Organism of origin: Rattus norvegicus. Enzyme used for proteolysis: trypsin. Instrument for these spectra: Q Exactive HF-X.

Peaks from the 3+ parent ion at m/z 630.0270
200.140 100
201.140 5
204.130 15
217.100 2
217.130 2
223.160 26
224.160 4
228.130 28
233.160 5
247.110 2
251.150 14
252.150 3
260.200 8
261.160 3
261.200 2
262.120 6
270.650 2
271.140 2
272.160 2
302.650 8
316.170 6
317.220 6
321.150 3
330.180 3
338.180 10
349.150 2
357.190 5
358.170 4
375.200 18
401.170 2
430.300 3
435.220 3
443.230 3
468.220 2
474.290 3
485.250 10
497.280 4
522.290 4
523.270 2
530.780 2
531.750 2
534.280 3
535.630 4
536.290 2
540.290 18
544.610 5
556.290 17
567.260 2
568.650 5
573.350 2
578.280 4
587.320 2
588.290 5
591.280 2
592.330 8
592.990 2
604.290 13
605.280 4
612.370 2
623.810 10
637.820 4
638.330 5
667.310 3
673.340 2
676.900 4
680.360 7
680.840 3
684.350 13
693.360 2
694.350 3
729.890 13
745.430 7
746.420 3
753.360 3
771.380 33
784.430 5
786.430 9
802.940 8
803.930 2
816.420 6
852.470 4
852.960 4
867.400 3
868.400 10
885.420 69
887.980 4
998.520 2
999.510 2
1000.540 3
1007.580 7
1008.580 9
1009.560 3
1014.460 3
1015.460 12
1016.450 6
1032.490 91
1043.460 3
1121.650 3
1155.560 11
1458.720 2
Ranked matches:
#1 LAVDHENVRPDIVLLGK [strong]
Formula: C84H142N24O25; Calculated monoisotopic mass: 1887.0578 Da; Precursor mass error: +0.7 ppm; Share of listed intensity explained: 11%; Cleavages seen: 10 of 16; Source protein: Ornithine aminotransferase, mitochondrial (Oat, P04182); Taxon: Rattus norvegicus; Residues whose order the peaks leave open: N7-D11, L15-K17
Ions assigned: {"y(3)": 317.220, "y(4)": 430.300, "y(11)^2+": 612.370, "y(12)^2+": 676.900, "y(13)^2+": 745.430, "y(14)^2+": 802.940, "y(14)^3+": 535.630, "y(15)^2+": 852.470, "y(15)^3+": 568.650, "y(16)^2+": 887.980, "y(16)^3+": 592.330, "b(5)": 536.290, "b(11)^2+": 623.810, "b(12)^2+": 680.360, "b(13)^2+": 729.890, "b(14)^2+": 786.430}